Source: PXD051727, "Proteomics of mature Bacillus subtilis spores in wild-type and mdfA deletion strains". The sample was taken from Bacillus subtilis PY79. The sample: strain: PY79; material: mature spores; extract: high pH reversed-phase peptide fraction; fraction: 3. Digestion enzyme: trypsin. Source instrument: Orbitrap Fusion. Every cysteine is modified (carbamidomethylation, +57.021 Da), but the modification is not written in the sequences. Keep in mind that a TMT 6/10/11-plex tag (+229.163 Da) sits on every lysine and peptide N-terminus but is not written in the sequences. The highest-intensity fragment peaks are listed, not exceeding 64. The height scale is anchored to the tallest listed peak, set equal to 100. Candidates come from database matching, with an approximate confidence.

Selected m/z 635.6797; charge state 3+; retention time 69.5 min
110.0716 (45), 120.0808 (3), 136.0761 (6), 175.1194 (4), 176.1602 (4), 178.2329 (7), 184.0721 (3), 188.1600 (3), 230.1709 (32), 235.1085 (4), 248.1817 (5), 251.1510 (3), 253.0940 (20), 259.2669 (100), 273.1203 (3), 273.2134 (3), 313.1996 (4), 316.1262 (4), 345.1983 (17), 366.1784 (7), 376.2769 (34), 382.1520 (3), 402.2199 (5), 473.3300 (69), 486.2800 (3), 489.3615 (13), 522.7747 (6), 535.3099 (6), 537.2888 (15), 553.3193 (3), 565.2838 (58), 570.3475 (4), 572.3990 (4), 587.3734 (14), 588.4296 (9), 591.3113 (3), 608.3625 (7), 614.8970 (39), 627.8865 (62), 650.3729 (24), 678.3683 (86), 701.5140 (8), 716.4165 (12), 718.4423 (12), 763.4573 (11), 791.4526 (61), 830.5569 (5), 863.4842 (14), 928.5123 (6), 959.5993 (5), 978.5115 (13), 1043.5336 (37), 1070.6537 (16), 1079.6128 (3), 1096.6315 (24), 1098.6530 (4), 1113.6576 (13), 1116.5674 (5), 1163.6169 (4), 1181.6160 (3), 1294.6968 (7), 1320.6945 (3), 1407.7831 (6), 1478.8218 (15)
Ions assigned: 376.2769 -> y1, 473.3300 -> y2, 587.3734 -> y3, 716.4165 -> y4, 863.4842 -> y5, 978.5115 -> y6, 570.3475 -> y3-NH3, 366.1784 -> internal IHD, 110.0716 -> immonium H, 120.0808 -> immonium F, 136.0761 -> immonium Y, 230.1709 -> cleaved tag
ID: NGYIIHDFENPK [99%]
PTMs: only the fixed ones
Matched intensity: 24%
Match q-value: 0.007
Protein's organism: Bacillus subtilis